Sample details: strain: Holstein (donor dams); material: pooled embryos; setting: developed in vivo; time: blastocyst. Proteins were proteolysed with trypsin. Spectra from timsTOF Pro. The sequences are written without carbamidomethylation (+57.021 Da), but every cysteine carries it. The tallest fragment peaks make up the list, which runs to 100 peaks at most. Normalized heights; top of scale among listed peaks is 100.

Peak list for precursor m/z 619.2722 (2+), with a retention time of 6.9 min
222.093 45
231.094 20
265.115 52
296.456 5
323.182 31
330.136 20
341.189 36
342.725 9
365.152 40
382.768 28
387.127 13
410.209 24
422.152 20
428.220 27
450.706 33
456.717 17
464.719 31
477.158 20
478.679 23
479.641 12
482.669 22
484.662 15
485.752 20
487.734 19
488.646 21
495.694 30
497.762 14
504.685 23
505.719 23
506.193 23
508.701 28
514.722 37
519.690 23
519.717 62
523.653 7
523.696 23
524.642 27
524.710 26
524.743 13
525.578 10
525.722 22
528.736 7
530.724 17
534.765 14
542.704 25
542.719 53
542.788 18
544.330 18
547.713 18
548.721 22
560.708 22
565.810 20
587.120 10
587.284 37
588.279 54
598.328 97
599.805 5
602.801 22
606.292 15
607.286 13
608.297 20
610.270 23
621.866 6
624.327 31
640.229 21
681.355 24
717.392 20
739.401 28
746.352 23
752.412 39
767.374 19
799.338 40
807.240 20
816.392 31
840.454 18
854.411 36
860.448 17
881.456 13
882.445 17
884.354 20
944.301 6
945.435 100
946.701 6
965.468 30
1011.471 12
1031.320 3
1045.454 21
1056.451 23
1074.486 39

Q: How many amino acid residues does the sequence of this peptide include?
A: It contains 11 residues.

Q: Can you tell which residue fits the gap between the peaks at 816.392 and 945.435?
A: The difference is 129.043, which corresponds to glutamate (E), residue mass 129.043.

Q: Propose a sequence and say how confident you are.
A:
* YEEAM[+15.9949]GLSGHK (confidence 0.99)

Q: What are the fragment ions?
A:
ion	m/z
a2	265.115
y3-H2O	323.182
y3	341.189
y4-H2O	410.209
b3	422.152
y4	428.220
internal-EEAM[+15.9949]	477.158
y10-H2O^2+	528.736
y6	598.328
precursor-H2O^2+	610.270
b5	640.229
y8	816.392
y9	945.435
y10-H2O	1056.451
y10	1074.486